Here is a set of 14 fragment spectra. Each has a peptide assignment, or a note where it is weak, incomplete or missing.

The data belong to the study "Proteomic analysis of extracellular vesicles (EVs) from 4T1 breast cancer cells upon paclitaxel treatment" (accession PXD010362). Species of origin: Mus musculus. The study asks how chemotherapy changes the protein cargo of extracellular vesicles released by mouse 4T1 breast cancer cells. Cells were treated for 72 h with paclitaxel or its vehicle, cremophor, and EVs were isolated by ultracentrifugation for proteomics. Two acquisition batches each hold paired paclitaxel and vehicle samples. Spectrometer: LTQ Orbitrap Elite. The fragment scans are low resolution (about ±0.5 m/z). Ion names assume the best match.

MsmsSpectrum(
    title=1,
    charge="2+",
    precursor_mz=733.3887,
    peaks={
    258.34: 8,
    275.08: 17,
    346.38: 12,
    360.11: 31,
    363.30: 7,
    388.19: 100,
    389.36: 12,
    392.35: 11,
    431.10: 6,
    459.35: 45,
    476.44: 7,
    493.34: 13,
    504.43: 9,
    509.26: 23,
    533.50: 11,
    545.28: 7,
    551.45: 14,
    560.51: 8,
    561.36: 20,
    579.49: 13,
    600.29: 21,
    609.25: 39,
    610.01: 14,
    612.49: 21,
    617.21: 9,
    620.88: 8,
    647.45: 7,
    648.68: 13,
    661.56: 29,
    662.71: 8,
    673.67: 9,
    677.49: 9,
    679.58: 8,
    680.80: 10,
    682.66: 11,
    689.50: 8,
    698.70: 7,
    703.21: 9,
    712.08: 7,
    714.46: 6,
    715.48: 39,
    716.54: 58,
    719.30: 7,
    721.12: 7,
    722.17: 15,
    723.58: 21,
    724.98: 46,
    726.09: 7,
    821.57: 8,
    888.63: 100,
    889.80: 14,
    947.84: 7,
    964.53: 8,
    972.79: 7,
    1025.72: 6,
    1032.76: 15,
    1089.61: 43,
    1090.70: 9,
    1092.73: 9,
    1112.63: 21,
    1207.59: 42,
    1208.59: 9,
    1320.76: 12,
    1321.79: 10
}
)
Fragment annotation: no ion series assigned
Top candidate: not identified

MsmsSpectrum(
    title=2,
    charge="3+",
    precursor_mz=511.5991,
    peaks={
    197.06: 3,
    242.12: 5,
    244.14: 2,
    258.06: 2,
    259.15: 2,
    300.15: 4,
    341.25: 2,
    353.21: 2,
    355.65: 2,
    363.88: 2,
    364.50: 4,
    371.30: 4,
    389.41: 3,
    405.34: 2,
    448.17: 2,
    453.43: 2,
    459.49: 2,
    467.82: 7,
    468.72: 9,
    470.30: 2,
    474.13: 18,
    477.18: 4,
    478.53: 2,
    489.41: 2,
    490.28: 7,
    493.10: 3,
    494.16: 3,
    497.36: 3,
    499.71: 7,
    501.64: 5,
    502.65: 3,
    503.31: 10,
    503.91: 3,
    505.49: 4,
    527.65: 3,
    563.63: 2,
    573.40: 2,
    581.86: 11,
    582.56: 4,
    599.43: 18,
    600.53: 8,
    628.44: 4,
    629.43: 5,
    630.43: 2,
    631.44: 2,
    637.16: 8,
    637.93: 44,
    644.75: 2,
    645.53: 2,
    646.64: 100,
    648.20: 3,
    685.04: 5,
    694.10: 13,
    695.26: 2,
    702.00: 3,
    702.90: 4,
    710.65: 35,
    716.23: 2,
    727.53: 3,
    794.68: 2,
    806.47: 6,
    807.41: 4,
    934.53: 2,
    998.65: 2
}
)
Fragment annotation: no ion series assigned
Top candidate: no confident match

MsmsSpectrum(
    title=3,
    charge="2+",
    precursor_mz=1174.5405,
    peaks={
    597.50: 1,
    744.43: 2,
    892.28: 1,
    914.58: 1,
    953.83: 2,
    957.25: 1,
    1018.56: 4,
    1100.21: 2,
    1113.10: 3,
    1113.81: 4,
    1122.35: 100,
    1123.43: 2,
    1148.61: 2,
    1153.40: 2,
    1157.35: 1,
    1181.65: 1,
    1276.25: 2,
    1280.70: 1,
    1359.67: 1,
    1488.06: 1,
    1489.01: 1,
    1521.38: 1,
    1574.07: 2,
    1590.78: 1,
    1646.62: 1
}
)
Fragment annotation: no ion series assigned
Top candidate: none found

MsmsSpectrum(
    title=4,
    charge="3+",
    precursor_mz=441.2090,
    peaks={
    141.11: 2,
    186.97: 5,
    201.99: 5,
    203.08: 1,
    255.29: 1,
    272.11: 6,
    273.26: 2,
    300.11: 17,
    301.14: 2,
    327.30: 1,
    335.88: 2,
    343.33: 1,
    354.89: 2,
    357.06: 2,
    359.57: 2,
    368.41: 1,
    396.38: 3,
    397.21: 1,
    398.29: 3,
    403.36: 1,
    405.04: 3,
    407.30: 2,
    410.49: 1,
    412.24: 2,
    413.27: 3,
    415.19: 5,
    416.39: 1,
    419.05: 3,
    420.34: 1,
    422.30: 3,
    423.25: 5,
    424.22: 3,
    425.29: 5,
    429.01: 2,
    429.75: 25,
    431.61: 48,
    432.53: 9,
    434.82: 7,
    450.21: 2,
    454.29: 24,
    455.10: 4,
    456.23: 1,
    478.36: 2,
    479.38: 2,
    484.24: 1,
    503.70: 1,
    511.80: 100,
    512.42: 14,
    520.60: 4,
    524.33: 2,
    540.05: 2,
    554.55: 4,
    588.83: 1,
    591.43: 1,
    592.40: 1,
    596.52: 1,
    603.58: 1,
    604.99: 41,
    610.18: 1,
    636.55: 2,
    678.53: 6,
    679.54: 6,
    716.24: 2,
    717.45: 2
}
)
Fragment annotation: no ion series assigned
Top candidate: no confident match

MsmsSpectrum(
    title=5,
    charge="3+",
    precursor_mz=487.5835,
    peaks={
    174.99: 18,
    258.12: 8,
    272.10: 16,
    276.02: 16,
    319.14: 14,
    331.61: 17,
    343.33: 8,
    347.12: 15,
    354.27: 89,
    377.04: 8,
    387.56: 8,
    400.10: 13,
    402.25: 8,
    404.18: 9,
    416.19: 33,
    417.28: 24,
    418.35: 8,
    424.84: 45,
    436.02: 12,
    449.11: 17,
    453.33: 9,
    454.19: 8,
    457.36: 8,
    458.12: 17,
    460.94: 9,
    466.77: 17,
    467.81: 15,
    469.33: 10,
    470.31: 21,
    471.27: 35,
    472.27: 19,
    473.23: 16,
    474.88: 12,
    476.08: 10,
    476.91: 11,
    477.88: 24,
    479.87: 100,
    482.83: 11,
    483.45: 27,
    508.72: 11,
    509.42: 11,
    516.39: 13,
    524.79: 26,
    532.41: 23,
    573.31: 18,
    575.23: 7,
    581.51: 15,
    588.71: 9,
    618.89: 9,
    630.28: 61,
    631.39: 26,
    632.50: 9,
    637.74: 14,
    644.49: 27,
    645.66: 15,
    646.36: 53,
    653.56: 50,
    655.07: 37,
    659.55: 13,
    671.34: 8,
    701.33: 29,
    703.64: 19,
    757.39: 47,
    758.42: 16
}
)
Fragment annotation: no ion series assigned
Top candidate: unknown

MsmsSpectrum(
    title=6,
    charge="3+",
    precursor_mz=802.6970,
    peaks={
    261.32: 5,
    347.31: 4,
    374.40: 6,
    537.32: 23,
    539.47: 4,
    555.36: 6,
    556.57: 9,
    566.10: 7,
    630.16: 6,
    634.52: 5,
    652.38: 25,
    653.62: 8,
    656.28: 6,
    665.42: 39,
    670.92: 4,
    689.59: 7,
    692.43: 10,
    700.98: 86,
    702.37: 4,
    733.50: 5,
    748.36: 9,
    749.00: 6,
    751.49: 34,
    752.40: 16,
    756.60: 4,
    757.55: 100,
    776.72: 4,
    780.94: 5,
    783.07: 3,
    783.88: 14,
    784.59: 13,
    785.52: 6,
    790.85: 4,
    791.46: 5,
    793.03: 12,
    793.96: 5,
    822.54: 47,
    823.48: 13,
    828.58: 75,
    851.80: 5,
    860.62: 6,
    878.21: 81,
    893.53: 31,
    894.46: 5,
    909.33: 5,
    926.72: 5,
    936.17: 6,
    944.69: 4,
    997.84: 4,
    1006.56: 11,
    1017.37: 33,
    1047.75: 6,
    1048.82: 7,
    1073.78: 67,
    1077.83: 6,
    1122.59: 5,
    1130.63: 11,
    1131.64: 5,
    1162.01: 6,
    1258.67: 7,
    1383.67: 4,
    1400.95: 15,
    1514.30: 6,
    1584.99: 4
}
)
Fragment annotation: 374.40 y3, 555.36 y4, 926.72 b15++, 1017.37 b16++, 1073.78 b17++, 1130.63 b18++, 537.32 y4-H2O
Top candidate: EET[+79.9663]LLS[+79.9663]SLLEGKFLMT[+79.9663]NLK 55% / EET[+79.9663]LLSS[+79.9663]LLEGKFLMT[+79.9663]NLK 35%

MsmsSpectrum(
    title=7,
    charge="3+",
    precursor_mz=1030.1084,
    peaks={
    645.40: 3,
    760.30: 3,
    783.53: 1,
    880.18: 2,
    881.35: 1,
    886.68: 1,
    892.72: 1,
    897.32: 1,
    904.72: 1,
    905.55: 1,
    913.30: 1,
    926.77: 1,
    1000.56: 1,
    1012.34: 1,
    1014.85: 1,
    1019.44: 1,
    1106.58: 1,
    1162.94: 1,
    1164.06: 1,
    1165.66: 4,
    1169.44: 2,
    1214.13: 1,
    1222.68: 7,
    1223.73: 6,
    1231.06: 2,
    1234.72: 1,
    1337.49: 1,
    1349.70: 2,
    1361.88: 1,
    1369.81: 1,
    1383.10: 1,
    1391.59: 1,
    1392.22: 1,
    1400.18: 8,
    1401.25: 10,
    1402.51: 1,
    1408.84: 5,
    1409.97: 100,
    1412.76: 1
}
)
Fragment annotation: no ion series assigned
Top candidate: unassigned

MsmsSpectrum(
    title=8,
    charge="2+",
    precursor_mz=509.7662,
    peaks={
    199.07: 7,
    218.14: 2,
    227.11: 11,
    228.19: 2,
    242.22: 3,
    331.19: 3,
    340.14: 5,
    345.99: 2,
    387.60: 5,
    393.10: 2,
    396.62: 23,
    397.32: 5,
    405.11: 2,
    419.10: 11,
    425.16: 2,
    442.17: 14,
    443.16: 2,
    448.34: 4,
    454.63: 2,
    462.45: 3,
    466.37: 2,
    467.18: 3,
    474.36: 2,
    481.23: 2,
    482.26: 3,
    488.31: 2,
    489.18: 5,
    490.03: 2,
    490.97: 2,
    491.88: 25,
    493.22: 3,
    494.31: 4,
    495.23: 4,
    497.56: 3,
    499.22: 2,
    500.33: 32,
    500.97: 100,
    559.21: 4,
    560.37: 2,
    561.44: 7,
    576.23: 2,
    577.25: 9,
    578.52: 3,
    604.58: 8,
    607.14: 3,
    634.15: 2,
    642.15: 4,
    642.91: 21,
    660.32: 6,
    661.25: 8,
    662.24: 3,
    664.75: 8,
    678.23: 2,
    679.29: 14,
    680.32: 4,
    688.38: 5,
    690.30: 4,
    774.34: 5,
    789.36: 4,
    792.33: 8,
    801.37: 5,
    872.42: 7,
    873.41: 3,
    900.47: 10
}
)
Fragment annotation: no ion series assigned
Top candidate: unknown

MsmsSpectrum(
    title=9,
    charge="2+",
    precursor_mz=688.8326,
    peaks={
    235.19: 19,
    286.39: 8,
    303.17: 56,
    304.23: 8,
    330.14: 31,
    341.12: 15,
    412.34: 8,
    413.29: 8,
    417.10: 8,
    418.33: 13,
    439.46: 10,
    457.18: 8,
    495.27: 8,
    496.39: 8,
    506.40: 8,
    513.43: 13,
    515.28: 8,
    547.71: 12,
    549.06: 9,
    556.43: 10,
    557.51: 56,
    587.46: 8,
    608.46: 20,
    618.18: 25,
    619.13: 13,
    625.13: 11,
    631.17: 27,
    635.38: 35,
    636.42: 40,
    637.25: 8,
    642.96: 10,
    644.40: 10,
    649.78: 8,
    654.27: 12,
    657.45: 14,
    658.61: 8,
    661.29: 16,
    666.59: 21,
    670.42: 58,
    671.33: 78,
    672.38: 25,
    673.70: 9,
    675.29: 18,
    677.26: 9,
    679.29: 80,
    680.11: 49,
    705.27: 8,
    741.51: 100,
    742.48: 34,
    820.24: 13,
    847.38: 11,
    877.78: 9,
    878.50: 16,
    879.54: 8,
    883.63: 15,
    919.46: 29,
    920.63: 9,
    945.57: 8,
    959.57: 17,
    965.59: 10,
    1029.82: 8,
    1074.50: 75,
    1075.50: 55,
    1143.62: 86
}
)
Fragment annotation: no ion series assigned
Top candidate: no peptide assigned

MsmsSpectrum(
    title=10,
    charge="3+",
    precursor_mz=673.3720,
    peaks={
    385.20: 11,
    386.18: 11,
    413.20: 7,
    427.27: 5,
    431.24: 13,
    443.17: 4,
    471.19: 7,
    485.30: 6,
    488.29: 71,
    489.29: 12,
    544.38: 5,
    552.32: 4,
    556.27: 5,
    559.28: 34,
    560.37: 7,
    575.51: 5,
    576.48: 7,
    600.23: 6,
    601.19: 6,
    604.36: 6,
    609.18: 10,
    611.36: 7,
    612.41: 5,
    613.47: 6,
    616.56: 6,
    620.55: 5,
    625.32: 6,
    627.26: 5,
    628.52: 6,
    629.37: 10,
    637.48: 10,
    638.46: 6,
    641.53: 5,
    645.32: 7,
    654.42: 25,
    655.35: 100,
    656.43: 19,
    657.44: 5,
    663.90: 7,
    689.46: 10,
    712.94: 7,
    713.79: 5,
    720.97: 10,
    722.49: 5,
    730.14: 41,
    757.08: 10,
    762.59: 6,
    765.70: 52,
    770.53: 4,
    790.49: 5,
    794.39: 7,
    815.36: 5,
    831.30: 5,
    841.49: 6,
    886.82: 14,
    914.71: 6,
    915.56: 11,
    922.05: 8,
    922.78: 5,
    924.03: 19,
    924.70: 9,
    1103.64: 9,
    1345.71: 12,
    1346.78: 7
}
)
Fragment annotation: no ion series assigned
Top candidate: unassigned

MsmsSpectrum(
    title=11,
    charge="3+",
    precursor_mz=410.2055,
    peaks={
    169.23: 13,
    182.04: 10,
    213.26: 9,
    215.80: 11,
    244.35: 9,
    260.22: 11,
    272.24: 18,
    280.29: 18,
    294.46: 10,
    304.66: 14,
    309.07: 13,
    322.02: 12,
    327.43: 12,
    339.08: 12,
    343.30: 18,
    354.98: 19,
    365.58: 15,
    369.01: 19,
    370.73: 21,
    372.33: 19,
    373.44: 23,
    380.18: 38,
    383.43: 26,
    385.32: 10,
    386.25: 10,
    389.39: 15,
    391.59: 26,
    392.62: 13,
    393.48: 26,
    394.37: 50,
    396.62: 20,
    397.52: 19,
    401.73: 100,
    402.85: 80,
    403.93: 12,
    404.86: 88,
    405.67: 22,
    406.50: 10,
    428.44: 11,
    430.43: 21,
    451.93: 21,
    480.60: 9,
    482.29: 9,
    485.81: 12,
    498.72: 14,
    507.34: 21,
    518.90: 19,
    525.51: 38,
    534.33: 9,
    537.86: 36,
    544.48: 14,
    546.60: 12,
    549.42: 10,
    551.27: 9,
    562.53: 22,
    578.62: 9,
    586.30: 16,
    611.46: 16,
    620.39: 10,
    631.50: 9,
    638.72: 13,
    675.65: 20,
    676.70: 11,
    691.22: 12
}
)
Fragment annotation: 562.53 y5, 675.65 y6, 373.44 b3, 391.59 b6++, 380.18 y7-H3PO4++, 260.22 b2 or y2, 676.70 y6 13C
Top candidate: C[+57.0215]VLT[+79.9663]INTSIK 80% / C[+57.0215]VLTINTS[+79.9663]IK 5%

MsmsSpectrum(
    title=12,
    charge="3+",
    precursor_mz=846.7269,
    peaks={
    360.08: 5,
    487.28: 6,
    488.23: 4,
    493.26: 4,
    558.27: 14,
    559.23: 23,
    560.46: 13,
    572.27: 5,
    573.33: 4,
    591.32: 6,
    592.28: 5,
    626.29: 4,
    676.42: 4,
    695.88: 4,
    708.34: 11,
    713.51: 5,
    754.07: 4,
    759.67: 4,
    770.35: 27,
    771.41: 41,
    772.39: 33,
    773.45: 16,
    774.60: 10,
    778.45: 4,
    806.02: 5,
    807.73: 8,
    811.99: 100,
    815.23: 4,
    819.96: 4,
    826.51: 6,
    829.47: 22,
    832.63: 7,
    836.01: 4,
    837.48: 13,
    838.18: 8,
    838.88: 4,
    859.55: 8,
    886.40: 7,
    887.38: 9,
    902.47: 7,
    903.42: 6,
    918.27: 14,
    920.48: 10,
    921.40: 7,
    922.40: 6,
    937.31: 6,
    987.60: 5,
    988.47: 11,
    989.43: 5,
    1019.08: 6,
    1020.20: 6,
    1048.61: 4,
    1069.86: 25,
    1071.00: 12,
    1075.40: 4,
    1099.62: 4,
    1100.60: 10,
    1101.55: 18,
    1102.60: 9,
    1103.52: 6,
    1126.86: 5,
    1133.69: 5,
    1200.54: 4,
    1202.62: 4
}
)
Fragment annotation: no ion series assigned
Top candidate: no reliable match

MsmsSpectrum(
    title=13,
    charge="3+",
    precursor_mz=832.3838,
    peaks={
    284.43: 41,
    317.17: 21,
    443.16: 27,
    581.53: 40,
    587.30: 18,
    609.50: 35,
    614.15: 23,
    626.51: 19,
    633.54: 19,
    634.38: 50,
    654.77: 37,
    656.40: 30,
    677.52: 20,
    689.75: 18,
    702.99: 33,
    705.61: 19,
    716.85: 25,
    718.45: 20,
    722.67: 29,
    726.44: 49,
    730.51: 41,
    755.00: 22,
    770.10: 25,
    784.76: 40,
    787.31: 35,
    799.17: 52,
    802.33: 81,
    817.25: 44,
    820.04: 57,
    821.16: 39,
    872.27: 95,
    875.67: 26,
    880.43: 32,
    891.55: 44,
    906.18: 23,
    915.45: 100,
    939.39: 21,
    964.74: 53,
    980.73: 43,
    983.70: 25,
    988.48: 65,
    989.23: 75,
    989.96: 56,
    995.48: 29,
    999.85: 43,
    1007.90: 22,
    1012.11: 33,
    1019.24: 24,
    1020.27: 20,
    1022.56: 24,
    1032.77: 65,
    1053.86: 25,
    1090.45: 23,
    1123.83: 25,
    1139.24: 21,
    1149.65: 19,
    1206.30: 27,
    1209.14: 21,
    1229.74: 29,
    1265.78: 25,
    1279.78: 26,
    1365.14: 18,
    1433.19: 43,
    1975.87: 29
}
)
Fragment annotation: no ion series assigned
Top candidate: unassigned

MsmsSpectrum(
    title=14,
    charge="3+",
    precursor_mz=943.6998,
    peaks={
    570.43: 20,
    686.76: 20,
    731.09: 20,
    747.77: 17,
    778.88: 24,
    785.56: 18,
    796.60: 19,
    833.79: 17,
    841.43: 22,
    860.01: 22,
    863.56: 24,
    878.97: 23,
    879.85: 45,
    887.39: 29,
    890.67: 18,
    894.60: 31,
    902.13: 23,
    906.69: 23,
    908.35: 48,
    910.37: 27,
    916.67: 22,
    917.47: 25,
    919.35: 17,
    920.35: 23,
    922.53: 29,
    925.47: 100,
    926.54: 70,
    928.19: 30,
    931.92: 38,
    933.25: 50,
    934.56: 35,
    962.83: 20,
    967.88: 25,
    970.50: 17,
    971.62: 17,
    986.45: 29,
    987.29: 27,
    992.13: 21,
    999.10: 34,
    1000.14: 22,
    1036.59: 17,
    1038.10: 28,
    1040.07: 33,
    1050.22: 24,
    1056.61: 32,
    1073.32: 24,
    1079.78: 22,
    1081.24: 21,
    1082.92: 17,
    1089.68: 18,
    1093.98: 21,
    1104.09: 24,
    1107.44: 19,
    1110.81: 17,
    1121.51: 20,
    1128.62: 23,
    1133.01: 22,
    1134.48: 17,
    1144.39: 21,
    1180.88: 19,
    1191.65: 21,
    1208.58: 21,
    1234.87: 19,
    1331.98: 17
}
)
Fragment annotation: no ion series assigned
Top candidate: none found